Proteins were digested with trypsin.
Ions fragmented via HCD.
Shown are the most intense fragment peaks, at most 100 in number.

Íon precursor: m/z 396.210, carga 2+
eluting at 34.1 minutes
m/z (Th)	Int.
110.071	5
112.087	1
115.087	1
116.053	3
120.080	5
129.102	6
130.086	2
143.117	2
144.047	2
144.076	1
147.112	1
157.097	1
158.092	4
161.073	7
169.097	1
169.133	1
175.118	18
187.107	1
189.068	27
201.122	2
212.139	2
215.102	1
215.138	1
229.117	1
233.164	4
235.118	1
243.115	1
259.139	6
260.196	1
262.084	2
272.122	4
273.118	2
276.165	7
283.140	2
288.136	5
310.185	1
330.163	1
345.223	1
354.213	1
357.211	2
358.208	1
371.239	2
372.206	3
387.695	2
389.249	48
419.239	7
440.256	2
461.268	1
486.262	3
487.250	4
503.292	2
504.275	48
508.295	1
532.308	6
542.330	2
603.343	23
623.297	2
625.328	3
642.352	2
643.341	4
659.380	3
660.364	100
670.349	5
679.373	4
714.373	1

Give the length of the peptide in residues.
Residue count: 7.

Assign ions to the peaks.
175.12 = y1 +R, 276.17 = y2 +T, 389.25 = y3 +L, 504.28 = y4 +N(+0.98), 603.34 = y5 +V, 660.36 = y6 +G, 189.07 = b2 +MG, 288.14 = b3 +V, 158.09 = y1-NH3, 259.14 = y2-NH3, 371.24 = y3-H2O, 486.26 = y4-H2O, 487.25 = y4-NH3, 642.35 = y6-H2O, 643.34 = y6-NH3, 161.07 = a2, 387.70 = precursor-NH3++, 129.10 = internal GV-CO, 157.10 = internal GV, 187.11 = internal VN(+0.98)-CO, 201.12 = internal N(+0.98)L-CO, 215.10 = internal VN(+0.98), 215.14 = internal LT, 229.12 = internal N(+0.98)L, 272.12 = internal GVN(+0.98), 330.16 = internal N(+0.98)LT, 112.09 = Imm-R-NH3

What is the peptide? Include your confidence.
MGVN(+0.98)LTR, 90%

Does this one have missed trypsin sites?
The peptide contains none.

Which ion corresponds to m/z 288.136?
At m/z 288.136 the ion is b3, which denotes the first 3 residues (MGV), charge 1+.

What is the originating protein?
Pyrroline-5-carboxylate reductase 2 (PYCR2, Q96C36), residues 48 to 54.